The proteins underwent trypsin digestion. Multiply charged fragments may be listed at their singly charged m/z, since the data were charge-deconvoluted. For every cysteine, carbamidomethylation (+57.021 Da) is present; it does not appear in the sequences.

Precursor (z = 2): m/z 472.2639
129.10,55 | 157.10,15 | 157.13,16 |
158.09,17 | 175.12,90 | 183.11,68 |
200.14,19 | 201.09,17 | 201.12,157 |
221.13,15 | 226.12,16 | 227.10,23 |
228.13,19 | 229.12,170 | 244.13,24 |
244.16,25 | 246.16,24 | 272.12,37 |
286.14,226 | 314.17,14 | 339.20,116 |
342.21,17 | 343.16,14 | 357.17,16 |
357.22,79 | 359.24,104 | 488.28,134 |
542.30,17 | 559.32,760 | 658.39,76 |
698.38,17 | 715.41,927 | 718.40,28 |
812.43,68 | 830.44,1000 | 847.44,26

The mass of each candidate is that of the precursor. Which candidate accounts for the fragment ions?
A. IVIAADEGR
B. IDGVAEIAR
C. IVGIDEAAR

Candidate B: IDGVAEIAR.

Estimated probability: 0.99
Annotated peaks:
ion	m/z
int GV-CO	129.10
int GV	157.10
y1-NH3	158.09
y1	175.12
int AE	201.09
a2	201.12
int GVA	228.13
b2	229.12
y2	246.16
int DGV	272.12
b3	286.14
int AEI	314.17
y3-NH3	342.21
int DGVA	343.16
int GVAE	357.17
y3	359.24
y4	488.28
y5-NH3	542.30
y5	559.32
y6	658.39
y7	715.41
y8-H2O	812.43
y8	830.44